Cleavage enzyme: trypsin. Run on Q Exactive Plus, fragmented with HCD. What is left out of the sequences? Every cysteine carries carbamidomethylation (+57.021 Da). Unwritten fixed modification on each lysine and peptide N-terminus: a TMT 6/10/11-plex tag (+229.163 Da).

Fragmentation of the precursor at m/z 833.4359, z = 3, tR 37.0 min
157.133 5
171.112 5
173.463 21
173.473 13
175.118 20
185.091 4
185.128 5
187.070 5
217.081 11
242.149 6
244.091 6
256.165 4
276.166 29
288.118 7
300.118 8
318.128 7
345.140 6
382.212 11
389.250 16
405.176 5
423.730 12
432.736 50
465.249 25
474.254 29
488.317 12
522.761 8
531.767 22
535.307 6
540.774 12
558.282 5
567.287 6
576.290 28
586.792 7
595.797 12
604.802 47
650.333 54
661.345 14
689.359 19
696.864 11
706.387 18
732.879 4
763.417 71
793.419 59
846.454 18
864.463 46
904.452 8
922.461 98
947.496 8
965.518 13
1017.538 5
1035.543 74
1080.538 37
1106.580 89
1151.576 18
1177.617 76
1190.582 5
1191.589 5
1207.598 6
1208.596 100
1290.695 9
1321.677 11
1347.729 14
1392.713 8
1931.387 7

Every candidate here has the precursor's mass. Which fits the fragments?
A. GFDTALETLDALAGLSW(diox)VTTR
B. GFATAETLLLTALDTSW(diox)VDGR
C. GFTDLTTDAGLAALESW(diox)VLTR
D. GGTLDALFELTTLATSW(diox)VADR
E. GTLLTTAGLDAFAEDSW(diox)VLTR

C, GFTDLTTDAGLAALESW(diox)VLTR. Count the b and y ions that match: 7 for A, 2 for B, 22 for C, 5 for D and 7 for E.

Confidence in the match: strong
Marked peaks:
157.133	internal LA-CO
171.112	internal GL
175.118	y1+
185.128	internal LA
187.070	internal DA
217.081	internal TD
242.149	internal AGL
244.091	internal DAG
256.165	internal LAA
276.166	y2+
288.118	internal TDA
300.118	internal TTD-H2O
318.128	internal TTD
345.140	internal TDAG
389.250	y3+
405.176	internal SW(diox)V
488.317	y4+
535.307	b3+
650.333	b4+
689.359	y5-NH3+
706.387	y5+
763.417	b5+
793.419	y6+
846.454	b6-H2O+
864.463	b6+
904.452	y7-H2O+
922.461	y7+
947.496	b7-H2O+
965.518	b7+
1017.538	y8-H2O+
1035.543	y8+
1080.538	b8+
1106.580	y9+
1151.576	b9+
1177.617	y10+
1190.582	b10-H2O+
1191.589	b10-H2O+ M+1
1208.596	b10+
1290.695	y11+
1321.677	b11+
1347.729	y12+
1392.713	b12+